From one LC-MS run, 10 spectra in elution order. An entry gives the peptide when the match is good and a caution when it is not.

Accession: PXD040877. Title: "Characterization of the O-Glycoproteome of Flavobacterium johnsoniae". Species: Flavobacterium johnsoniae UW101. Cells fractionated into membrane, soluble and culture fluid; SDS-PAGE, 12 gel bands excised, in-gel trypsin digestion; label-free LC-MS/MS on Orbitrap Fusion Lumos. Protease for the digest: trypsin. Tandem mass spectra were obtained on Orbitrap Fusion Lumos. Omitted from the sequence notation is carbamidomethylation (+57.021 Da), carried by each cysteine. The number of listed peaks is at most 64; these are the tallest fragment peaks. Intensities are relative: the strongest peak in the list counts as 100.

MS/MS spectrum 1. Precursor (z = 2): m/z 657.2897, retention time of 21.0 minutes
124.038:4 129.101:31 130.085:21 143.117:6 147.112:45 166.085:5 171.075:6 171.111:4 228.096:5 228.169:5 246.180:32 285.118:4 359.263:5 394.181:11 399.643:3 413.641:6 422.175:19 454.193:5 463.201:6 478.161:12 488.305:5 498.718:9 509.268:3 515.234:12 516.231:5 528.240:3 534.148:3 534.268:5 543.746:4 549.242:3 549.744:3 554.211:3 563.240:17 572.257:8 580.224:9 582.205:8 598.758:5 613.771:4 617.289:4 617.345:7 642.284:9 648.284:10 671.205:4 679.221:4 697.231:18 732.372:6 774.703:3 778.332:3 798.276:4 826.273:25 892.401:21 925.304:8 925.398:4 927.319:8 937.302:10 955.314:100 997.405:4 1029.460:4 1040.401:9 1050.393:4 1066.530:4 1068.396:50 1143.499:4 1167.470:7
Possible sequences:
1. (+26.02)-SGGGHCDEEIVK, probability 0.80
2. another sequence or form, probability 0.20
Peak labels: y1 at 147.112; y2 at 246.180; y3 at 359.263; y4 at 488.305; y5 at 617.345; y6 at 732.372; y7 at 892.401; y8 at 1029.460; y8^2+ at 515.234; y9^2+ at 543.746; y10 at 1143.499; y10^2+ at 572.257; b2 at 171.075; b3 at 228.096; b4 at 285.118; b5 at 422.175; b6 at 582.205; b7 at 697.231; b8 at 826.273; b8^2+ at 413.641; b9 at 955.314; b9^2+ at 478.161; b10 at 1068.396; b11 at 1167.470; y1-18 at 129.101; y1-17 at 130.085; y2-18 at 228.169; b7-18 at 679.221; b9-18 at 937.302; b10-18 at 1050.393; a5 at 394.181; a6 at 554.211; a8 at 798.276; a9 at 927.319; a10 at 1040.401; precursor-18^2+ at 648.284; int CDEE at 534.148

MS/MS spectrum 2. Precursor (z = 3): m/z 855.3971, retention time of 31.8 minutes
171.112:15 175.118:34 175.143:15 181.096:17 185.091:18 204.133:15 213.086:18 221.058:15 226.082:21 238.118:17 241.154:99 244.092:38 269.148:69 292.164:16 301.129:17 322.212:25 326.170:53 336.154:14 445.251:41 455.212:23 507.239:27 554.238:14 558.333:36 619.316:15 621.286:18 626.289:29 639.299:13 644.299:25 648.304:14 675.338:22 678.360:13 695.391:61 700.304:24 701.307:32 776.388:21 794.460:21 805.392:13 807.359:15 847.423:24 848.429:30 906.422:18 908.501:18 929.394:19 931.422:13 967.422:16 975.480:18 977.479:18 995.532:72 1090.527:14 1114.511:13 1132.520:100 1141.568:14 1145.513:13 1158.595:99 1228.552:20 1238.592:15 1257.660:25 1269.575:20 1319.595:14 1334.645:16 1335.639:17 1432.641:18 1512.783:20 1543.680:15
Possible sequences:
1. (+26.02)-IEGETTYAIQYHPEVYHSTDGK, probability 0.90
Calculated monoisotopic mass: 2563.1867 Da
Bond coverage: 11 of 21
Organism: Flavobacterium johnsoniae
Peak labels: y2 at 204.133; y5 at 507.239; y6 at 644.299; y7 at 807.359; y8 at 906.422; y10 at 1132.520; y11 at 1269.575; y12 at 1432.641; b2 at 269.148; b3 at 326.170; b4 at 455.212; y6-18 at 626.289; y10-18 at 1114.511; y13-17 at 1543.680; b6-18 at 639.299; a2 at 241.154; int TYA at 336.154

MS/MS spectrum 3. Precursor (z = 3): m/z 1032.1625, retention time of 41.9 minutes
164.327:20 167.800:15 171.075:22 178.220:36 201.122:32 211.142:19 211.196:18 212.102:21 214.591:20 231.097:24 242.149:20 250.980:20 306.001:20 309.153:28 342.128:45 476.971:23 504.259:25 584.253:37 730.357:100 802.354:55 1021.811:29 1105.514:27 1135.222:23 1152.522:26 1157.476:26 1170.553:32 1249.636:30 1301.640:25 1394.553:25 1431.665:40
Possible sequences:
1. SLKENDDTVVSIFVN(+0.98)PTQFNNPEDLEK at M+1, probability 0.85
2. another sequence or form, probability 0.15
Formula: C135H209N33O50
Calculated monoisotopic mass: 3092.4826 Da
Bond coverage: 7 of 26
Organism: Flavobacterium johnsoniae
Peak labels: y4 at 504.259; y6 at 730.357; y9 at 1105.514; y12 at 1431.665; b2 at 201.122; b7 at 802.354; b12 at 1301.640; b11-18 at 1170.553; int PED at 342.128; int PEDLE at 584.253

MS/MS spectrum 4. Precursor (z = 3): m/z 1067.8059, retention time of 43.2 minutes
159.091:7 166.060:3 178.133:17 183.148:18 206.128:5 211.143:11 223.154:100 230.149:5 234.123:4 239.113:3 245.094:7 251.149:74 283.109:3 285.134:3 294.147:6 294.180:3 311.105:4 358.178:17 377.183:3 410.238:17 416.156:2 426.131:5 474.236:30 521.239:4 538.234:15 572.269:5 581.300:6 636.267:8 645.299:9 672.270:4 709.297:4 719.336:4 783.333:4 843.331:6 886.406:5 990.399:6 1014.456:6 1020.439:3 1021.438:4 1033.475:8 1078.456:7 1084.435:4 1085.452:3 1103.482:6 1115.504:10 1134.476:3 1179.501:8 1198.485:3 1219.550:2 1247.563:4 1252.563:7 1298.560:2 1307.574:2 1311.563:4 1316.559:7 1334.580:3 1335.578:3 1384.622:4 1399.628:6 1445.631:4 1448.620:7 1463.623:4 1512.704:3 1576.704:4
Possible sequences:
1. HLPIM(+15.99)YDFWDNILFHTGNFDGNPMM(+31.99)K, probability 0.15
2. HLPIM(+15.99)YDFWDNILFHTGNFDGNPM(+31.99)MK, probability 0.15
3. another sequence or form, probability 0.70
Positional isomers that this scan does not fully resolve.
Peak labels, taking the likeliest candidate: y4 at 538.234; y6 at 709.297; b2 at 251.149; b7 at 886.406; b8 at 1033.475; b9 at 1219.550; b10 at 1334.580; b11 at 1448.620; b10-18 at 1316.559; b11-64 at 1384.622; a2 at 223.154; int LP-28 at 183.148; int LP at 211.143; int HT at 239.113; int M(+15.99)Y-28 at 283.109; int FH at 285.134; int M(+15.99)Y at 311.105; int PIM(+15.99) at 358.178; int WDN at 416.156; int M(+15.99)YD at 426.131; int PIM(+15.99)Y at 521.239; int PIM(+15.99)YD at 636.267; int PIM(+15.99)YDF at 783.333; imm(W) at 159.091; b10 isotope at 1335.578

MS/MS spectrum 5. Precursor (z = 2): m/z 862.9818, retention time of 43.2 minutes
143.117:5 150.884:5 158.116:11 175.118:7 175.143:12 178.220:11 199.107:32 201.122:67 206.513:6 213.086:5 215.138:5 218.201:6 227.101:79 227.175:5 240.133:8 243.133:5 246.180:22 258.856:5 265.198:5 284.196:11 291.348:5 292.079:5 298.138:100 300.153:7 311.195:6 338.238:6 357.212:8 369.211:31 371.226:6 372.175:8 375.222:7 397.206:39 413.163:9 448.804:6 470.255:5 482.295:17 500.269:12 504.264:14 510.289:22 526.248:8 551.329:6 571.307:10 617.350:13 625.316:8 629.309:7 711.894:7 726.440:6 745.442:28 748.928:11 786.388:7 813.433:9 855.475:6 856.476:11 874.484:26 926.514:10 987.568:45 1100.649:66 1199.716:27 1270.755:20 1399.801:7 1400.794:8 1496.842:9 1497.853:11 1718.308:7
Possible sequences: unassigned

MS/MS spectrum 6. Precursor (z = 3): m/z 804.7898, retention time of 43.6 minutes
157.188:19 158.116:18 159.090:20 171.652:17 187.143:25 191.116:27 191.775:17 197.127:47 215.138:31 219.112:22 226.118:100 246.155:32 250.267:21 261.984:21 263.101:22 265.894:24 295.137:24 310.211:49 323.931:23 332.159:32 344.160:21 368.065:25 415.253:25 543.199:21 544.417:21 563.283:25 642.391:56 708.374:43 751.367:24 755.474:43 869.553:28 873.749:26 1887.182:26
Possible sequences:
1. LTIIGGSAGSLNALM(+15.99)QILPELKR at M+1, probability 0.60
2. another sequence or form, probability 0.40
Peak labels: y6 at 755.474; b2 at 215.138; b7 at 642.391; b2-18 at 197.127; b3-18 at 310.211; a2 at 187.143

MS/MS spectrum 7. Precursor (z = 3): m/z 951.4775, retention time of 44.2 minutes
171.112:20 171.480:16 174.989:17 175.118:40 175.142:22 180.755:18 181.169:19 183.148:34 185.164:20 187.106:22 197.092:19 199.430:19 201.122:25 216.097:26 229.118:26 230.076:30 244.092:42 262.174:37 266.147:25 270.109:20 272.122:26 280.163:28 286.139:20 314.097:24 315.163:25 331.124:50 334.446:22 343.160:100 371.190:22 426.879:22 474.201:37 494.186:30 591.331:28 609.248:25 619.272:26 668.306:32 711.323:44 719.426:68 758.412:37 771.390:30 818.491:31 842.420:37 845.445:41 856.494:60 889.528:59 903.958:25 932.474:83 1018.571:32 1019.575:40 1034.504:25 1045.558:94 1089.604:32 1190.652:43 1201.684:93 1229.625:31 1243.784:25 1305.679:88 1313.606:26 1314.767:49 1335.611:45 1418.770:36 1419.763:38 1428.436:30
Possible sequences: unknown

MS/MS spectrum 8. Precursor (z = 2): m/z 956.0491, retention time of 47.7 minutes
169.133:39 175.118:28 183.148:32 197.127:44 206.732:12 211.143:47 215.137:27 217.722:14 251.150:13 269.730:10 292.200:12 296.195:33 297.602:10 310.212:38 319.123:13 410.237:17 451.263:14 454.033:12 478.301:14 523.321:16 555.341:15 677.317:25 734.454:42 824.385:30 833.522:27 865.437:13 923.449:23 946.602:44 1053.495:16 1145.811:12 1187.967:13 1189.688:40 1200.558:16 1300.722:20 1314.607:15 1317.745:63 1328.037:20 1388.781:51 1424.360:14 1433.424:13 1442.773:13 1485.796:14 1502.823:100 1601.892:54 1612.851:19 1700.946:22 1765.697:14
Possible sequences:
1. LPVVNAQNELVGLITFR(+28.03), probability 0.35
2. another sequence or form, probability 0.65
Peak labels: y3 at 451.263; y6 at 734.454; y7 at 833.522; y8 at 946.602; y10 at 1189.688; y11 at 1317.745; y12 at 1388.781; y13 at 1502.823; y14 at 1601.892; y15 at 1700.946; b2 at 211.143; b3 at 310.212; b5 at 523.321; y11-17 at 1300.722; y13-17 at 1485.796; b3-18 at 292.200; a2 at 183.148; int PV-28 at 169.133; int PV at 197.127; int IT at 215.137; int PVV at 296.195; int PVVN at 410.237

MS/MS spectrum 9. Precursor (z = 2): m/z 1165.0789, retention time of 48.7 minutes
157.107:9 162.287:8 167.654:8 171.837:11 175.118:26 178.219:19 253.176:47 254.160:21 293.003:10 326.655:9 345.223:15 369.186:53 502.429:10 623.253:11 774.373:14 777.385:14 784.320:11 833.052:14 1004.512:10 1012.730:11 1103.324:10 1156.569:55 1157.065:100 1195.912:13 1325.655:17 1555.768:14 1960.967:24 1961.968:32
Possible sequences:
1. RPDYIEAFFSVINW(+15.99)TEVAR, probability 0.40
2. another sequence or form, probability 0.60
Peak labels: y1 at 175.118; y3 at 345.223; y6 at 777.385; y8 at 1004.512; y16 at 1960.967; b2 at 254.160; b3 at 369.186; b6 at 774.373; b11 at 1325.655; y1-18 at 157.107; precursor-17^2+ at 1156.569; precursor-17^2+ isotope at 1157.065; y16 isotope at 1961.968

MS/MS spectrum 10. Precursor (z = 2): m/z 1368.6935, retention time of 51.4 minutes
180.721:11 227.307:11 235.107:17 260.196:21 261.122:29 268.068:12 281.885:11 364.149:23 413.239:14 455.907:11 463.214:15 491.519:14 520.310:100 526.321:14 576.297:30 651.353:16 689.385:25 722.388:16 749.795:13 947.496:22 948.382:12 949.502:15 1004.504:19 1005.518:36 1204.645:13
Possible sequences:
1. YAEVLLIAAETANELEGPGAAMPYLK at M+2, probability 0.60
2. YAEVLLIAAETAN(+0.98)ELEGPGAAMPYLK at M+1, probability 0.30
The 1 Da shift has two readings: isotope or deamidation.
Organism: Flavobacterium johnsoniae
Peak labels, taking the likeliest candidate: y2 at 260.196; y4 at 520.310; y5 at 651.353; y6 at 722.388; y9 at 947.496; y10 at 1004.504; b2 at 235.107; b3 at 364.149; b4 at 463.214; b5 at 576.297; b6 at 689.385; int PY at 261.122; int AEVL at 413.239